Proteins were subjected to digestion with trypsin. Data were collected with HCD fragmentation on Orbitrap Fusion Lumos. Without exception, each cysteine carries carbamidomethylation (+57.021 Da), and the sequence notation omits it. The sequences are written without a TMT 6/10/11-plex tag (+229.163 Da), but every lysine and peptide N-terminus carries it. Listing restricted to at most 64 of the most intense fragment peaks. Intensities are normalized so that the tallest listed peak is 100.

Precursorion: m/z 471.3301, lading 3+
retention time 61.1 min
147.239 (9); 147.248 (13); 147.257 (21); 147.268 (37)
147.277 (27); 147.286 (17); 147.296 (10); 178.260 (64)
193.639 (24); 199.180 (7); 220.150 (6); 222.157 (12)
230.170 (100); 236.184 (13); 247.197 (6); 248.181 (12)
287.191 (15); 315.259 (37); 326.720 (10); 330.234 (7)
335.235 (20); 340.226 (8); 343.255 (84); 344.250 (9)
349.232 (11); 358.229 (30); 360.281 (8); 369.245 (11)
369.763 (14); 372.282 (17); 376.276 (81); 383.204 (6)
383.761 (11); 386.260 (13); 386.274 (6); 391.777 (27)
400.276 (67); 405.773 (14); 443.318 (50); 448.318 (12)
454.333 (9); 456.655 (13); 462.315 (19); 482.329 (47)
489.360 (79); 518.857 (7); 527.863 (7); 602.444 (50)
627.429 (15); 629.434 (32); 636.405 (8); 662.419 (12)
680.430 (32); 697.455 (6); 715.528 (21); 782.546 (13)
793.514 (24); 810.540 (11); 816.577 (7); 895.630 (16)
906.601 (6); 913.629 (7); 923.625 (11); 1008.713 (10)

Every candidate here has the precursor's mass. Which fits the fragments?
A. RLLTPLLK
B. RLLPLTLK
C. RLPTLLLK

The answer is C.

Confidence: high, 99%
Matched peaks: y1 +K at 376.276; y2 +L at 489.360; y3 +L at 602.444; y4 +L at 715.528; y5 +T at 816.577; y6 +P at 913.629; b1 +R at 386.274; b1++ at 193.639; b4 +LPT at 697.455; b4++ at 349.232; b5 +L at 810.540; b5++ at 405.773; b6 +L at 923.625; b6++ at 462.315; b7++ +L at 518.857; y5-NH3++ at 400.276; b2-NH3 at 482.329; b4-NH3 at 680.430; b4-H2O++ at 340.226; b5-NH3 at 793.514; b6-NH3 at 906.601; a5 at 782.546; a6 at 895.630; tag ion at 230.170